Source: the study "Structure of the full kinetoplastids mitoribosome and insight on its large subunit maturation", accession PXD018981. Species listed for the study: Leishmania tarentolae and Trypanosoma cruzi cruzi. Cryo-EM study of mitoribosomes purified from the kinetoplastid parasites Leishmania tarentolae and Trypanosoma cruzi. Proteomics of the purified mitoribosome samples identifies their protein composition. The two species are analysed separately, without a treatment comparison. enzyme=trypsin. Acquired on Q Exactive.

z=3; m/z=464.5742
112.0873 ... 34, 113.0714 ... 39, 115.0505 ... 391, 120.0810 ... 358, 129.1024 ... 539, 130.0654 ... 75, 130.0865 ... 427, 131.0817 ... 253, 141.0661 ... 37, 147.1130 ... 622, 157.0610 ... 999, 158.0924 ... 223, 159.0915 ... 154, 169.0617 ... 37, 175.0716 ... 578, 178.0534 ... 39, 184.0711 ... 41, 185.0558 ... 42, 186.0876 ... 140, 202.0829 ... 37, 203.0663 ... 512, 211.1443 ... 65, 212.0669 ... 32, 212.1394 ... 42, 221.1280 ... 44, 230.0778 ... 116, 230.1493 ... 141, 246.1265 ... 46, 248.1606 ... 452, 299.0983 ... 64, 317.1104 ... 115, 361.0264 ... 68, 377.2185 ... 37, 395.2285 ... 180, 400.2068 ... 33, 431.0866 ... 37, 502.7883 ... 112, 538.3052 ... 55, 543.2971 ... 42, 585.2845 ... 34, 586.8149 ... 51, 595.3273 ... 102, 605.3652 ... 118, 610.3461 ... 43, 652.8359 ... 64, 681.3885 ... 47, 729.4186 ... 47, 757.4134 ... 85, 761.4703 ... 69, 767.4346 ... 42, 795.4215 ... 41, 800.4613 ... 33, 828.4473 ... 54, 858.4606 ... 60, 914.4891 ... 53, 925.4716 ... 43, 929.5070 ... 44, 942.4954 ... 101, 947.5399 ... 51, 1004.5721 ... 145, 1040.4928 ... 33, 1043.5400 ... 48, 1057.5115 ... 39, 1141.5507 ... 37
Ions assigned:
y1	147.1130
a2	175.0716
y1-18	129.1024
b2	203.0663
y2	248.1606
y1-17	130.0865
imm F	120.0810
internal NA-28	158.0924
y3	395.2285
imm W	159.0915
y8	1004.5721
y2-18	230.1493
internal NA	186.0876
y5	605.3652
internal DN	230.0778
b3	317.1104
y8^2+	502.7883
y10^2+	595.3273
y6	761.4703
internal PI	211.1443
y11^2+	652.8359
b3-18	299.0983
y9^2+	538.3052
y7	947.5399
y10-17^2+	586.8149
b2-18	185.0558
internal DN-28	202.0829
y3-18	377.2185
imm R-17	112.0873
internal GWR	400.2068
First choice: SDNAGWRPIFTK
Match probability: 99%
Other candidates: none close
Modifications: none
Precursor mass error: +1.0 ppm
Bond coverage: 10 of 11
Species: Leishmania tarentolae
Neutral mass: 1390.701 Da